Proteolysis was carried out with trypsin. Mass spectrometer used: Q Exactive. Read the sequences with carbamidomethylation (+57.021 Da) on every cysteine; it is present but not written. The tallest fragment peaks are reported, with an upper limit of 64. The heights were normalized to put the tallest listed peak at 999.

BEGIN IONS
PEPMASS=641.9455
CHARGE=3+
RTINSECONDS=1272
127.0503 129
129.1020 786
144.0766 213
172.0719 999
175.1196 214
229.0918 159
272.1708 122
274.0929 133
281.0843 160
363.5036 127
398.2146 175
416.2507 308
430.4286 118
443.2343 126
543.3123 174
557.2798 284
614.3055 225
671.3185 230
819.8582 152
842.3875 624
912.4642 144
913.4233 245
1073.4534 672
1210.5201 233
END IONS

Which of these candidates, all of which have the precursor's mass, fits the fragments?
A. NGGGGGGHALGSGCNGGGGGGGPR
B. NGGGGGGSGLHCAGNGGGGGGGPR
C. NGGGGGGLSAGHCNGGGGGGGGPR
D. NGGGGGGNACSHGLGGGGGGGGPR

Best fit: B
Match counts for b and y ions: 9 for A, 13 for B, 10 for C and 9 for D.

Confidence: almost certain
Matched peaks: y1 (175.1196), y2 (272.1708), y5 (443.2343), y7 (557.2798), y8 (614.3055), y9 (671.3185), y11 (842.3875), y12 (913.4233), y13 (1073.4534), y14 (1210.5201), y20++ (819.8582), b2 (172.0719), b3 (229.0918), a2 (144.0766)